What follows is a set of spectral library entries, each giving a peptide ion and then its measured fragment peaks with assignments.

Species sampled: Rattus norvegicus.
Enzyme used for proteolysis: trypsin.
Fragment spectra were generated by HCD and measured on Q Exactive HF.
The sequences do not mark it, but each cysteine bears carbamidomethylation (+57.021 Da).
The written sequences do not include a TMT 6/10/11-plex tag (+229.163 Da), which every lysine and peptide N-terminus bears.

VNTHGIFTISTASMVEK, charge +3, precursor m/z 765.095
BEGIN PEAKS
(101.072 12)
(105.066 3)
(110.072 5) "immonium H"
(159.077 6)
(172.109 3)
(175.120 4)
(181.097 3)
(200.104 6)
(201.124 9)
(216.098 22)
(217.175 8)
(217.202 8)
(230.170 33) "whole tag"
(269.125 6)
(270.109 5)
(274.104 9)
(287.135 11)
(304.292 3)
(311.173 5)
(329.183 6)
(330.272 4)
(331.218 4)
(339.130 4)
(345.141 5)
(356.157 4)
(369.708 19) "b_5++"
(376.276 41) "y_1"
(379.689 13)
(388.696 9)
(412.255 6)
(422.236 6)
(426.250 12) "b_6++"
(431.239 4)
(436.232 42)
(445.238 16)
(473.294 6)
(481.750 4)
(490.319 67)
(491.249 5)
(499.785 11) "b_7++"
(501.778 23)
(505.319 15) "y_2"
(536.290 11)
(541.304 31) "b_8-H2O++"
(545.298 12)
(550.308 9) "b_8++"
(578.281 19)
(597.846 8) "b_9-H2O++"
(601.348 8)
(602.335 7)
(604.389 11) "y_3"
(618.359 3)
(619.363 65)
(624.316 6)
(635.839 5)
(641.363 7) "b_10-H2O++"
(644.842 19)
(681.389 4) "b_4"
(682.883 6)
(693.386 9)
(715.426 3)
(727.406 4) "b_12-H2O++"
(732.451 35)
(735.427 7) "y_4"
(738.411 3) "b_5"
(748.383 4)
(758.370 34)
(770.920 4) "b_13-H2O++"
(776.382 57)
(789.466 5)
(822.459 13) "y_5"
(829.460 4)
(830.447 4)
(845.434 4)
(847.474 55)
(851.492 3) "b_6"
(861.471 14)
(871.455 8)
(888.468 6)
(889.466 100)
(893.494 10) "y_6"
(901.492 3)
(918.510 28)
(987.536 7)
(988.523 5)
(994.546 6) "y_7"
(1002.550 51)
(1005.544 50)
(1058.564 5)
(1071.571 11)
(1076.582 24)
(1081.576 11) "y_8"
(1089.581 21)
(1187.608 4)
(1199.622 3)
(1204.643 6)
(1217.638 8)
(1288.680 5)
(1291.662 8)
(1561.763 3)
END PEAKS
Assignment confidence: 99%

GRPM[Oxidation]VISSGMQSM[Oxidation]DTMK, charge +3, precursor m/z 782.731
BEGIN PEAKS
(101.072 4) "immonium Q"
(104.053 2) "immonium M"
(136.076 2)
(204.087 2)
(212.104 4)
(217.849 2)
(217.875 12)
(230.171 14) "whole tag"
(248.182 5)
(331.221 3)
(334.726 6)
(376.277 18) "y_1"
(430.290 5)
(433.298 2)
(443.299 2) "b_2"
(473.329 2)
(505.307 3)
(507.318 14) "y_2"
(523.309 3)
(529.357 9)
(533.817 3)
(534.254 3) "y_7-H2O++"
(560.369 3)
(565.817 3) "b_9++"
(566.326 2)
(585.340 2)
(599.339 4)
(608.365 19) "y_3"
(617.336 2)
(624.363 3)
(631.336 5) "b_10++"
(649.283 2)
(649.388 2)
(652.859 2)
(663.365 13)
(670.358 2) "b_4-NH3"
(675.397 3)
(681.371 3)
(695.365 14) "b_11++"
(697.877 2)
(698.379 3)
(706.886 8)
(712.423 8)
(723.390 17) "y_4"
(730.389 2)
(734.066 4)
(734.395 8)
(734.719 6)
(738.884 10) "b_12++"
(739.388 11) "b_12++ isotope"
(739.736 2)
(740.064 48)
(747.059 2)
(752.928 2)
(753.426 4)
(755.387 8)
(761.072 6)
(761.397 100) "parent-CH4SO+++"
(773.418 3)
(773.909 2)
(776.730 3) "parent-H2O+++"
(777.059 6) "parent-NH3+++"
(780.411 3)
(780.901 2)
(805.917 4)
(806.426 15) "y_5-CH4SO"
(821.421 2)
(829.912 3)
(837.913 6)
(849.409 4)
(862.417 2)
(869.913 4) "b_14++"
(870.427 9) "y_5"
(875.444 2)
(893.465 14) "y_6-CH4SO"
(906.445 3)
(957.462 9) "y_6"
(963.464 3)
(1004.500 3)
(1021.523 2) "y_7-CH4SO"
(1022.528 3) "y_7-CH4SO isotope"
(1031.537 4)
(1032.021 3)
(1034.502 5)
(1035.501 9)
(1054.521 2)
(1062.534 3)
(1063.038 5)
(1063.532 9)
(1086.531 2)
(1094.538 2)
(1096.538 4)
(1130.626 2) "b_9"
(1134.549 4)
(1197.658 3) "b_10-CH4SO"
(1261.670 4) "b_10"
(1297.605 2)
(1325.709 2)
(1354.622 2)
(1406.731 2)
END PEAKS
Assignment confidence: 98%

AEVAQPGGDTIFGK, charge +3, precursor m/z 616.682
BEGIN PEAKS
(101.071 8) "immonium Q"
(110.064 4)
(110.072 45)
(120.081 34) "immonium F"
(133.061 21)
(136.076 12)
(155.083 5) "int(PG)"
(175.119 12)
(187.071 7)
(187.145 4)
(204.098 9)
(212.104 6) "int(PGG)"
(217.082 4) "int(DT)"
(230.171 35) "whole tag"
(248.181 9)
(301.208 4) "b_1"
(304.292 8)
(322.189 9)
(327.131 27) "int(PGGD)"
(343.255 3)
(351.169 3)
(352.252 6)
(365.181 7)
(372.207 3)
(375.719 4)
(376.277 25) "y_1"
(379.706 8)
(384.191 4)
(410.167 25)
(428.179 10) "int(PGGDT)"
(430.252 8) "b_2"
(433.298 49) "y_2"
(434.744 3)
(437.221 8)
(441.271 5)
(444.268 8)
(466.251 5)
(497.289 5)
(501.325 4) "a_3"
(510.774 3)
(514.804 5)
(515.308 6)
(523.253 3)
(529.320 21) "b_3"
(535.312 3)
(536.310 4)
(541.260 3) "int(PGGDTI)"
(556.783 7)
(560.815 5) "y_9++"
(579.358 4)
(580.367 100) "y_3"
(586.325 5)
(600.356 33) "b_4"
(606.348 12)
(607.339 6)
(607.834 8)
(608.344 8)
(610.657 10)
(610.992 20)
(612.431 7)
(618.395 11)
(662.327 8)
(663.322 14)
(691.868 4)
(693.454 18) "y_4"
(700.421 11) "a_5"
(702.861 10)
(728.416 95) "b_5"
(734.860 4)
(736.424 7)
(744.416 3)
(745.862 4)
(750.438 3)
(758.406 4)
(768.444 8)
(769.433 3)
(794.498 4) "y_5"
(800.425 3)
(836.928 4)
(837.419 3)
(843.386 5)
(845.434 9)
(845.929 13)
(853.542 5)
(881.528 13)
(882.520 10)
(898.468 4)
(939.496 6)
(1000.609 5)
(1028.595 13)
(1054.537 6) "b_9"
(1071.620 3)
(1075.589 4)
(1090.576 5)
(1099.646 5)
(1111.541 4)
(1120.614 6) "y_9"
(1137.578 6) "b_10-H2O"
(1138.567 6) "b_10-NH3"
(1155.583 4) "b_10"
END PEAKS
Assignment confidence: 99%

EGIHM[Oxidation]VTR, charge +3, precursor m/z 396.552
BEGIN PEAKS
(101.071 14)
(104.053 6) "immonium M"
(110.063 4)
(110.072 100) "immonium H"
(112.087 13) "immonium R-NH3"
(113.071 4)
(115.087 3)
(116.071 6)
(120.081 7)
(124.836 3)
(141.066 6)
(158.093 14) "y_1-NH3"
(170.121 17)
(171.760 3)
(173.150 3)
(175.119 46) "y_1"
(184.119 6)
(192.644 10)
(218.107 4)
(218.148 7)
(218.606 16)
(218.631 12)
(230.170 34) "whole tag"
(248.149 3)
(248.180 7)
(248.650 4)
(259.140 4) "y_2-NH3"
(272.136 6)
(276.166 6) "y_2"
(285.447 3)
(298.171 17)
(313.160 3)
(317.681 5)
(319.697 8)
(326.189 4)
(333.693 13) "b_4++"
(339.235 5)
(350.860 4)
(358.229 12)
(359.211 4) "b_1"
(364.734 14)
(365.230 13)
(367.230 20)
(369.214 4)
(375.222 37) "parent-CH4SO+++"
(376.275 26)
(377.273 7)
(380.200 3)
(388.719 12)
(398.244 4)
(416.235 26) "b_2"
(436.231 4)
(458.273 49) "y_4-CH4SO"
(466.270 3)
(487.305 4)
(501.323 21) "a_3"
(505.299 12)
(522.269 5) "y_4"
(529.319 52) "b_3"
(552.317 4)
(561.265 6)
(561.353 8)
(571.339 4)
(591.348 4)
(595.329 5) "y_5-CH4SO"
(618.316 5)
(619.335 13)
(620.319 5)
(635.327 11)
(636.326 25)
(666.365 4)
END PEAKS
Assignment confidence: 95%

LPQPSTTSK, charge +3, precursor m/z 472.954
BEGIN PEAKS
(101.071 7) "immonium Q"
(102.056 5)
(110.072 59)
(115.087 5)
(120.081 13)
(136.076 31)
(155.118 7)
(157.097 6)
(157.134 5)
(158.093 4)
(160.043 16)
(167.082 6)
(169.097 7)
(173.128 11)
(173.149 4)
(175.119 24)
(175.157 5)
(178.053 56)
(185.092 8)
(210.025 6)
(212.139 8)
(217.130 4)
(217.151 9)
(217.172 6)
(217.412 6)
(217.449 7)
(220.657 9)
(229.171 10)
(230.171 100) "whole tag"
(237.169 6)
(240.135 7)
(245.093 20)
(248.181 31)
(262.057 21)
(266.692 5)
(278.172 9)
(284.687 6)
(294.030 5)
(296.046 7)
(302.114 27)
(313.244 7)
(313.690 7)
(315.204 8)
(315.258 8) "a_1"
(316.204 9)
(317.203 10)
(318.212 5)
(319.211 6)
(330.270 11)
(343.255 44) "b_1"
(349.207 10)
(351.732 5)
(356.222 21)
(357.156 23)
(375.167 12)
(375.274 5)
(376.276 96) "y_1"
(381.211 14)
(385.151 6)
(386.260 5)
(391.714 8)
(403.161 11)
(433.296 5)
(442.302 16)
(455.081 12)
(455.320 7)
(456.224 18)
(457.335 19)
(458.282 40)
(463.309 41) "y_2"
(477.326 37)
(482.330 6)
(496.299 8)
(513.355 5)
(539.338 6)
(540.371 8) "a_3"
(564.358 20) "y_3"
(568.367 62) "b_3"
(576.394 17)
(577.388 5)
(597.713 5)
(604.325 4)
(624.357 13)
(626.370 8)
(629.383 14)
(647.422 7)
(654.368 5)
(665.403 18) "y_4"
(697.409 13)
(704.448 8)
(716.417 12)
(718.455 5)
(752.443 7)
(761.417 5)
(768.451 9)
(813.468 5)
(831.456 5)
(839.485 8)
(849.486 6) "y_6"
(877.437 5)
END PEAKS
Assignment confidence: 99%

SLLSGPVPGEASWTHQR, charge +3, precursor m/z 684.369
BEGIN PEAKS
(101.072 16) "immonium Q"
(102.056 10) "immonium E"
(110.072 44) "immonium H"
(120.081 38)
(136.076 33)
(155.081 18)
(159.092 7) "immonium W"
(169.134 17)
(175.119 34) "y_1"
(225.043 10)
(230.171 93) "whole tag"
(232.141 12)
(239.094 14)
(248.181 60)
(284.124 16) "int(PGE)"
(288.203 26)
(299.064 9)
(301.246 9)
(303.179 8) "y_2"
(304.313 9)
(306.702 10)
(315.261 8)
(329.240 16)
(335.211 11)
(341.020 7)
(343.255 23)
(355.070 24)
(355.163 8) "int(PGEA)"
(359.029 46)
(376.276 74)
(429.090 27)
(430.291 18) "b_2"
(440.241 10) "y_3"
(472.296 14)
(473.331 35)
(475.346 9)
(489.362 18)
(499.346 7)
(505.322 8)
(540.806 12)
(541.292 16) "y_4"
(543.375 13) "b_3"
(545.315 10)
(555.413 8)
(570.383 10)
(572.350 8)
(584.780 54) "y_10++"
(585.382 32)
(600.358 27)
(603.008 12)
(612.403 9) "b_4-H2O"
(628.383 11)
(630.414 14) "b_4"
(646.874 8)
(647.368 12)
(651.370 10)
(652.345 81)
(654.370 8)
(658.382 9)
(659.354 15)
(662.354 9)
(662.675 10)
(663.021 17)
(663.341 9)
(669.417 8) "b_5-H2O"
(669.671 9)
(675.850 9)
(676.856 10)
(678.348 9)
(678.672 13)
(679.383 11)
(686.094 7)
(687.425 100) "b_5"
(715.416 8)
(725.487 10)
(727.371 11) "y_5"
(742.469 10)
(761.408 7)
(765.446 8)
(784.482 9) "b_6"
(814.391 23) "y_6"
(855.554 27) "a_7"
(882.463 9)
(883.554 44) "b_7"
(885.422 17) "y_7"
(886.448 10)
(947.495 9)
(948.525 9)
(1014.483 8) "y_8"
(1017.496 9)
(1028.550 12)
(1071.496 21) "y_9"
(1168.552 71) "y_10"
(1170.572 10)
(1194.615 8)
(1209.744 9)
(1210.721 13)
(1211.643 12)
(1212.690 10)
(1213.636 10)
END PEAKS
Assignment confidence: 98%